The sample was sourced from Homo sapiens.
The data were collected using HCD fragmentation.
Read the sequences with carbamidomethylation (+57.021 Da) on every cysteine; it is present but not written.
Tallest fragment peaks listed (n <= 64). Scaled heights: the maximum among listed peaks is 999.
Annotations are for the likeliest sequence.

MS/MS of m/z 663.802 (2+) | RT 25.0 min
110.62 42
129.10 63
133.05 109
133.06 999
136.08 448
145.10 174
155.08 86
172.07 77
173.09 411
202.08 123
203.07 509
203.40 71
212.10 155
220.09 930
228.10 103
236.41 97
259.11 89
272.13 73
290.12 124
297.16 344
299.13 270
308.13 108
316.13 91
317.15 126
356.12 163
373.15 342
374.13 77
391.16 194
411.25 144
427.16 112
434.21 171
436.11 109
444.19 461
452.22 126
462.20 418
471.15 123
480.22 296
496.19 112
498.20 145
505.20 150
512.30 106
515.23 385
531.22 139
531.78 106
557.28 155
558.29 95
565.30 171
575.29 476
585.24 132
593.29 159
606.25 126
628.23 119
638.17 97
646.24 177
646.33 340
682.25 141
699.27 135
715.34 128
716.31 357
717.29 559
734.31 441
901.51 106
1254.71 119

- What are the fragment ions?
  y1	133.06
y2	220.09
y4	391.16
y5	505.20
y6	606.25
y8	734.31
b2	173.09
b4	317.15
b5	480.22
b6	593.29
y2-H2O	202.08
y2-NH3	203.07
y3-H2O	316.13
y4-H2O	373.15
y4-NH3	374.13
y7-NH3	646.24
y8-H2O	716.31
y8-NH3	717.29
b2-H2O	155.08
b3-H2O	212.10
b4-H2O	299.13
b5-H2O	462.20
b6-H2O	575.29
b7-H2O	646.33
a2	145.10
a5	452.22
a6	565.30
int. NG	172.07
int. GNS	259.11
int. GSY-H2O	290.12
int. GSY	308.13
Y immonium	136.08

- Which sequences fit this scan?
  ATGSYIAGTNGNSN [very high]

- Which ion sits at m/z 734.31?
  The peak at m/z 734.31 is the ion y8, which here means the last 8 residues (AGTNGNSN), charge 1+.

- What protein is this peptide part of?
  Ribonucleoside-diphosphate reductase large subunit (RRM1, P23921), residues 257 to 270.

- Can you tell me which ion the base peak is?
  That peak, m/z 133.06, is y1: the last residue (N), charge 1+.